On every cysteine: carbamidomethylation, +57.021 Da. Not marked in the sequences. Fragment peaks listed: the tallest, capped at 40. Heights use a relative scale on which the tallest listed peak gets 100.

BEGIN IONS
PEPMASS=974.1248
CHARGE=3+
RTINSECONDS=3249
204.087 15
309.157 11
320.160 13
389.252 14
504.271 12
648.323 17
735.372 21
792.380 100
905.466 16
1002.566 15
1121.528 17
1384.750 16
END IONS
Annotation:
| m/z | ion |
|---|---|
| 320.160 | b3 |
| 389.252 | y3 |
| 504.271 | y4 |
| 648.323 | y6 |
| 735.372 | y7 |
| 792.380 | y8 |
| 905.466 | y9 |
| 1121.528 | y11 |
Proposed peptide: FATVQYSDDPQTEFGLDTLGSGSDTIR, 90%
Chemical formula: C126H190N32O48
Monoisotopic mass: 2919.3410 Da
Error: +4.0 ppm
Share of listed intensity explained: 79%
Bond coverage: 8 of 26
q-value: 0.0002
Observed mass: 2919.353 Da
Residues the ladder does not order: F1-T3, V4-L16, D17-T18, G22-S23, T25-R27

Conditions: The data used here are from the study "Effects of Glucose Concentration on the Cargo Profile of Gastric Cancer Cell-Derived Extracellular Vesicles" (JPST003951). Organism(s): Mus musculus. Recorded for this sample: strain: GAN-KP gastric cancer cells; material: extracellular vesicles from conditioned medium. Proteolysis was carried out with trypsin. Spectra were acquired on Q Exactive.